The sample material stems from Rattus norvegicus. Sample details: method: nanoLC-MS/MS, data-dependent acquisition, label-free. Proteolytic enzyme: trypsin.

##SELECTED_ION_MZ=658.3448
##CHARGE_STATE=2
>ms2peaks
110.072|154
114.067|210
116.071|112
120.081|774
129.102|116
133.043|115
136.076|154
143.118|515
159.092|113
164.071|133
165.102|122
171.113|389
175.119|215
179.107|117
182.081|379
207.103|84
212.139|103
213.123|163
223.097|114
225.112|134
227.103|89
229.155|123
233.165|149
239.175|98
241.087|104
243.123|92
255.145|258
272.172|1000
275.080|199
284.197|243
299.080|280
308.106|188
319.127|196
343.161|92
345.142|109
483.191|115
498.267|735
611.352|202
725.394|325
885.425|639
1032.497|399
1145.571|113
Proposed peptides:
* GLLFC(cam)NLPEPR: 99%
PTMs: carbamidomethylation on C5
Formula: C59H94N16O16S
Error: -0.3 ppm
Intensity explained: 64%
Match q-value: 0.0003
Residues the ladder does not order: G1-L2, P8-E9
Assigned peaks:
120.08  imm(F)
133.04  imm(C(cam))
143.12  a2
171.11  b2
175.12  y1
227.10  PE internal
255.15  y2-NH3
272.17  y2
275.08  C(cam)N internal
284.20  b3
308.11  FC(cam) internal
498.27  y4
611.35  y5
725.39  y6
885.43  y7
1032.50  y8
1145.57  y9